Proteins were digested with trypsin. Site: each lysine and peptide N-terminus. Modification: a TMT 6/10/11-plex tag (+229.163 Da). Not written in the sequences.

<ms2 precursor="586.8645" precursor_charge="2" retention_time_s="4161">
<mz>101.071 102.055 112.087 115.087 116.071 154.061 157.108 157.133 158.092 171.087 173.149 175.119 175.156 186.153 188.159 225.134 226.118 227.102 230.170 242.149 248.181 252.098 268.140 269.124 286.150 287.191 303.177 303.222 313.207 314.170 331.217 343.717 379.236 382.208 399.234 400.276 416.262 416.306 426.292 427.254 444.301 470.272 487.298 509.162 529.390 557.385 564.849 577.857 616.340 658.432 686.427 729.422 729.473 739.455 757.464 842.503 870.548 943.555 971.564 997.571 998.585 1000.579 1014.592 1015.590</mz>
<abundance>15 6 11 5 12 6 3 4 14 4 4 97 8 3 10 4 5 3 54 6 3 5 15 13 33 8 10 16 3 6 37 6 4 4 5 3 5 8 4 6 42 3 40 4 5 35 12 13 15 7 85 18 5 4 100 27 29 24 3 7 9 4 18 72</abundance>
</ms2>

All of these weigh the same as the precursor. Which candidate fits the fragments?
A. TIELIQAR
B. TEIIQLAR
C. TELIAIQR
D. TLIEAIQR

D - TLIEAIQR. b and y ions matched to peaks: 7 for A, 5 for B, 9 for C and 13 for D.

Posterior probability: 99%
Peak labels:
imm(Q) 101.071
imm(E) 102.055
imm(R-NH3) 112.087
y1-H2O 157.108
y1-NH3 158.092
y1 175.119
whole tag 230.170
int IQ 242.149
y2-NH3 286.150
y2 303.177
a1 303.222
int IEA 314.170
b1 331.217
y3-NH3 399.234
y3 416.262
a2 416.306
b2-H2O 426.292
int LIEA 427.254
b2 444.301
y4-NH3 470.272
y4 487.298
a3 529.390
b3 557.385
prec-H2O 2+ 577.857
y5 616.340
a4 658.432
b4 686.427
y6 729.422
a5 729.473
b5-H2O 739.455
b5 757.464
y7 842.503
b6 870.548